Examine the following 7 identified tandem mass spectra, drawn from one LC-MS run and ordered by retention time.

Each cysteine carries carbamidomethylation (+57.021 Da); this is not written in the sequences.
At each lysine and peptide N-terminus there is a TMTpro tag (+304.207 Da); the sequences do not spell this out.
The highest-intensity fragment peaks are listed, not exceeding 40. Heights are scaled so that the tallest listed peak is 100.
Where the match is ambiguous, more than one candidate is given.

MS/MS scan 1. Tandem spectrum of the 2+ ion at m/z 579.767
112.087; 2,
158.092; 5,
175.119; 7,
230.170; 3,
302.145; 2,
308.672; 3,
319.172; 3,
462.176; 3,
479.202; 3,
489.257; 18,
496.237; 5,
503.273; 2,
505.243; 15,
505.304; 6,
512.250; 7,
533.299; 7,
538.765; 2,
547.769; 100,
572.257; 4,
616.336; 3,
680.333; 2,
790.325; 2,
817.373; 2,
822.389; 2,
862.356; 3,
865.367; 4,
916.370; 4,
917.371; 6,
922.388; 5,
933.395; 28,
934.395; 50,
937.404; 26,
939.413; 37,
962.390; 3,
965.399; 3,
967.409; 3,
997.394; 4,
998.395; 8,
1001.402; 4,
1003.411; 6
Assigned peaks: y1 +R at 175.119, y3 +SG at 319.172, y4 +C at 479.202, b3 +GGN at 533.299, b4 +M(ox) at 680.333, y1-17 at 158.092, y3-17 at 302.145, y4-17 at 462.176, b4-64 at 616.336, a3 at 505.304, p-64(2+) at 547.769, Imm-R-17 at 112.087
Assignment: GGNM(ox)CSGR, highly likely
Mods: oxidation on M4; Chemical formula: C37[13C]7H76N14[15N]2O16S2; Calculated mass: 1157.5242 Da; Matched intensity: 36%

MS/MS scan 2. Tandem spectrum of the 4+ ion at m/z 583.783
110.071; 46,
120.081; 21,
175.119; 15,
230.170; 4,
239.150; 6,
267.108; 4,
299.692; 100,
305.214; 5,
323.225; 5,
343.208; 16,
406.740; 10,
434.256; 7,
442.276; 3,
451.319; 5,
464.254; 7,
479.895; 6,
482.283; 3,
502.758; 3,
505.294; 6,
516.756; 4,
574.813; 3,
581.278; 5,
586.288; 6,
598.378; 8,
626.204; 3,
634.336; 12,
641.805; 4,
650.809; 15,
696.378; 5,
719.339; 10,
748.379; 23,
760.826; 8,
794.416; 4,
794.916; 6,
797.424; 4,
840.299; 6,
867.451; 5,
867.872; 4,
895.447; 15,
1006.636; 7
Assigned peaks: y1 +R at 175.119, y3 +PA at 343.208, y5 +VR at 598.378, y5(2+) at 299.692, y7(2+) +VD at 406.740, y8(2+) +D at 464.254, y10(2+) +ED at 586.288, y11(2+) +E at 650.809, y12(2+) +H at 719.339, y12(3+) at 479.895, b1 +E at 434.256, b2 +A at 505.294, b3 +E at 634.336, b4 +N at 748.379, b5 +F at 895.447, b6(2+) +H at 516.756, b7(2+) +E at 581.278, b10(2+) +EDD at 760.826, b12(2+) +VD at 867.872, y4-17 at 482.283, y6-17 at 696.378, y11-18(2+) at 641.805, a5 at 867.451, internal HE at 267.108, Imm-H at 110.071, Imm-F at 120.081, whole tag at 305.214
Assignment: EAENFHEEDDVDVRPAR, almost certain
Mods: only the fixed ones; Chemical formula: C92[13C]7H151N27[15N]2O36; Calculated mass: 2331.1052 Da; Matched intensity: 86%

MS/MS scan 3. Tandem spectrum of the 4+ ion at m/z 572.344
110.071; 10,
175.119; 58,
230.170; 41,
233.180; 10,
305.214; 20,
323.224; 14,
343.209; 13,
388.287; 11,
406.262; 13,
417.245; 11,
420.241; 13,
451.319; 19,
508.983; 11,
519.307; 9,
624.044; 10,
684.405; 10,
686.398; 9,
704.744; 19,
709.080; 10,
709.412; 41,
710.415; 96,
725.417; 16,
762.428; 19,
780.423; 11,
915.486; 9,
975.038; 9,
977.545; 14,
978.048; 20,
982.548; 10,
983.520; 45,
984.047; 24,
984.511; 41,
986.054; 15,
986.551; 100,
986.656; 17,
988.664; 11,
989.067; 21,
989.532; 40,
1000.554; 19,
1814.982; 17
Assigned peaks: y1 +R at 175.119, y3 +IE at 417.245, y7(3+) at 508.983, b1 +T at 406.262, b4 +IQD at 762.428, b8(3+) at 624.044, whole tag at 305.214
Assignment: TIQDKNKEIER, highly likely
Mods: only the fixed ones; Chemical formula: C81[13C]21H175N21[15N]6O30; Calculated mass: 2285.3525 Da; Matched intensity: 16%

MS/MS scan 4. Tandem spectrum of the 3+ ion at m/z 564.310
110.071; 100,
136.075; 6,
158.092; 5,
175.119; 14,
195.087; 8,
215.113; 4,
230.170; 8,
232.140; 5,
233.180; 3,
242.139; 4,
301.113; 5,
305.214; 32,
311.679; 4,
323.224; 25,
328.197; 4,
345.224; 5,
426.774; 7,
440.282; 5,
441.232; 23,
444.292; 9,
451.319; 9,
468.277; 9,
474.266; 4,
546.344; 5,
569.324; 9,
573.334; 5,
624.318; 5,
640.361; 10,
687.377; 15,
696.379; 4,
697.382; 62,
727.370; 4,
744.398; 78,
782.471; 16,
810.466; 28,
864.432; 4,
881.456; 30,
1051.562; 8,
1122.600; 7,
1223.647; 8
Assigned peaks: y1 +R at 175.119, y2 +G at 232.140, y3 +L at 345.224, y4 +V at 444.292, y5 +E at 573.334, y6 +N at 687.377, y7 +G at 744.398, y8 +H at 881.456, y8(2+) at 441.232, y10 +GI at 1051.562, y11 +A at 1122.600, y12 +T at 1223.647, b1 +Y at 468.277, b2 +T at 569.324, b3 +A at 640.361, b4 +G at 697.382, b5 +I at 810.466, b6(2+) +H at 474.266, b9(2+) +GNE at 624.318, y1-17 at 158.092, y2-17 at 215.113, y3-17 at 328.197, y7-17 at 727.370, y8-17 at 864.432, a1 at 440.282, a5 at 782.471, internal HG at 195.087, internal GNE at 301.113, Imm-H at 110.071, Imm-Y at 136.075, whole tag at 305.214
Assignment: YTAGIHGNEVLGR, almost certain
Mods: only the fixed ones; Chemical formula: C68[13C]7H120N20[15N]2O22; Calculated mass: 1689.9123 Da; Matched intensity: 88%

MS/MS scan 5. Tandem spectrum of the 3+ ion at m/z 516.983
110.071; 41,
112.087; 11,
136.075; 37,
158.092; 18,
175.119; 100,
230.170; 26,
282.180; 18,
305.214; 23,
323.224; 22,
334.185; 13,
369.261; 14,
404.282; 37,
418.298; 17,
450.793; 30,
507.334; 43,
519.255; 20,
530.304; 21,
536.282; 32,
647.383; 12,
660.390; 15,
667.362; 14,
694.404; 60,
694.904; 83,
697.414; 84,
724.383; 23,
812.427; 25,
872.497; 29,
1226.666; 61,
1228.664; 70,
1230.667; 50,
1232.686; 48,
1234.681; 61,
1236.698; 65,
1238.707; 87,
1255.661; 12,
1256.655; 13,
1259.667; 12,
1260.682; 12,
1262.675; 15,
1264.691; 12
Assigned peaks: y1 +R at 175.119, y4 +PTY at 536.282, y6 +YL at 812.427, b1(2+) +K at 369.261, b2(2+) +Y at 450.793, b3(2+) +L at 507.334, y1-17 at 158.092, y4-17 at 519.255, Imm-R-17 at 112.087, Imm-Y at 136.075, whole tag at 305.214
Assignment: KYLPTYR, highly likely
Mods: only the fixed ones; Chemical formula: C61[13C]14H119N13[15N]4O17; Calculated mass: 1547.9321 Da; Matched intensity: 26%

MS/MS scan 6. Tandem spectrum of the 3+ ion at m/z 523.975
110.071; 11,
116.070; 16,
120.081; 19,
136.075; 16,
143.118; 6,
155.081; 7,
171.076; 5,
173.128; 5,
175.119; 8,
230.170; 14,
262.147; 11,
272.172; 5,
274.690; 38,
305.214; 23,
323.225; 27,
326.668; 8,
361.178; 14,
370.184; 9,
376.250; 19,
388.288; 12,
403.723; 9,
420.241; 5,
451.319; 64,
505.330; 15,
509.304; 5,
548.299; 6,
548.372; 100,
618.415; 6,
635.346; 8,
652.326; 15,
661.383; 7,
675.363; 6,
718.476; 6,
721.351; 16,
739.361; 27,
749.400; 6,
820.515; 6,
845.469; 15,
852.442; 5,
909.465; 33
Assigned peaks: y1 +K at 451.319, y2 +P at 548.372, y2(2+) at 274.690, y4 +GL at 718.476, b1 +A at 376.250, b3 +M(ox)E at 652.326, b4 +S at 739.361, b5 +I at 852.442, b6 +G at 909.465, b4-64 at 675.363, b4-18 at 721.351, b6-64 at 845.469, whole tag at 305.214
Assignment: AM(ox)ESIGLPK, almost certain
Mods: oxidation on M2; Chemical formula: C57[13C]14H122N12[15N]4O20S; Calculated mass: 1568.9093 Da; Matched intensity: 58%

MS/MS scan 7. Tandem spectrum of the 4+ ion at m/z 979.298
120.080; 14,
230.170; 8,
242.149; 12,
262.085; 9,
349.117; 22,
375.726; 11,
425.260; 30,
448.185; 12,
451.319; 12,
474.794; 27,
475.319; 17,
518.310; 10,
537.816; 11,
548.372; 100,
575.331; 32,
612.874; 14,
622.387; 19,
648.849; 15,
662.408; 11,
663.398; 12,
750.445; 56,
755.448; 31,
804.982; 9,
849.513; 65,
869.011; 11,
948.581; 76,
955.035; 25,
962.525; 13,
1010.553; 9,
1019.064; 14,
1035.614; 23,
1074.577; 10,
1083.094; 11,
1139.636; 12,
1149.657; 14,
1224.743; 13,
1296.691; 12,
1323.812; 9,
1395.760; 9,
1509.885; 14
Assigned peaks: y1 +K at 451.319, y2 +P at 548.372, y3 +D at 663.398, y5 +EK at 1224.743, y5(2+) at 612.874, y6 +V at 1323.812, y6(2+) at 662.408, y7 +W at 1509.885, y7(2+) at 755.448, y8(2+) +V at 804.982, y9(2+) +Q at 869.011, y11(2+) +GD at 955.035, y12(2+) +Q at 1019.064, y13(2+) +Q at 1083.094, y14(2+) +L at 1139.636, b2 +GL at 475.319, b3 +F at 622.387, b4 +Q at 750.445, b5 +V at 849.513, b6 +V at 948.581, b7 +S at 1035.614, b9 +GG at 1149.657, b10 +M(ox) at 1296.691, b11 +V at 1395.760, y12-17(2+) at 1010.553, y13-17(2+) at 1074.577, internal LQ at 242.149, internal GGM(ox) at 262.085, internal SGGM(ox) at 349.117, Imm-F at 120.080
Assignment: GLFQVVSGGM(ox)VLQLQQGDQVWVEKDPK, almost certain
Mods: oxidation on M10; Chemical formula: C158[13C]21H288N38[15N]6O50S; Calculated mass: 3913.1593 Da; Matched intensity: 80%

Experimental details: This sample is of Homo sapiens origin. The protease used was trypsin. MS instrument: Orbitrap Exploris 480 | fragmentation: HCD.